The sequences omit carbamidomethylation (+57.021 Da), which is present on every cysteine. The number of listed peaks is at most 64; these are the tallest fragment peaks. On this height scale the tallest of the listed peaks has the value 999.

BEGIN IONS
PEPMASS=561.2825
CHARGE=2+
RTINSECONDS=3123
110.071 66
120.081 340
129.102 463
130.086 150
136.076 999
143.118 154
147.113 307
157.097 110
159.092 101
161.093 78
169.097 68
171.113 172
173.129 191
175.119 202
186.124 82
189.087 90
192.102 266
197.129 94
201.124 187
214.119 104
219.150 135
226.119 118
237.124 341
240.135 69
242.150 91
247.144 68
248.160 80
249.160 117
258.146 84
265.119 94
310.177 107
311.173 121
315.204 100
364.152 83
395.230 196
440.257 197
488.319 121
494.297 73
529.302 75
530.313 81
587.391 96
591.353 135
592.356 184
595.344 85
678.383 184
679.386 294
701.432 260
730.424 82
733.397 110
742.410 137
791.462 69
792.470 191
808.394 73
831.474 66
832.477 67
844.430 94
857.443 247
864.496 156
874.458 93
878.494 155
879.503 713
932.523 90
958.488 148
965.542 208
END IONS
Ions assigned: 120.081 immonium F; 129.102 y1-H2O; 130.086 y1-NH3; 136.076 immonium Y; 147.113 y1; 237.124 a2; 248.160 y2; 265.119 b2; 364.152 internal-TDF; 395.230 y3; 494.297 y4; 595.344 y5; 742.410 y6; 857.443 y7; 958.488 y8
First choice: YTDFTVFTK
Estimated probability: 99%
Modified residues: none; Precursor error: +5.7 ppm; Backbone bonds with an ion: 8 of 8; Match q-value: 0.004; Observed mass: 1120.550 Da; Residues the ladder does not order: none

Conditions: Cleaved with trypsin. Instrument for these spectra: Orbitrap Fusion Lumos.